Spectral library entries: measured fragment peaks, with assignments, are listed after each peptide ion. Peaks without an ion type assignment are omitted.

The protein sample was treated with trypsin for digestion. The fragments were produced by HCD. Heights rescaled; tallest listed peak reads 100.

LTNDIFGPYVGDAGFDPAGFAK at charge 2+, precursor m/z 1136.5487
147.113 4 y1
215.139 13 b2
218.150 6 y2
230.077 7 internal ND
318.144 5 internal GPY
331.124 21 internal TND
343.160 13 internal NDI
416.216 6 a4
422.239 9 y4
426.198 11 b4-H2O
427.183 8 b4-NH3
444.209 55 b4
529.302 13 a5
539.285 6 b5-H2O
540.271 4 b5-NH3
557.295 11 b5
590.330 100 y6
686.352 4 b6-H2O
687.341 5 b6-NH3
704.362 5 b6
705.359 12 y7
909.446 12 y9
980.481 22 y10
1095.504 6 y11
1152.532 46 y12
1251.605 13 y13
1511.716 25 y15
1568.741 32 y16
1715.814 18 y17
1716.811 21 y17 M+1
Probability: 99%

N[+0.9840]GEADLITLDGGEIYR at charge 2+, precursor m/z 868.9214
136.076 16 Y immonium
201.123 23 internal DL-CO
229.117 11 internal DL
302.099 20 b3
359.120 12 internal DGGE
373.134 10 b4
470.149 13 b5-H2O
488.164 18 b5
583.234 10 b6-H2O
601.244 20 b6
694.350 34 y6
809.377 32 y7
922.463 23 y8
1023.511 100 y9
1136.594 44 y10
1232.662 14 y11-NH3
1249.671 13 y11
1364.710 13 y12
Probability: 98%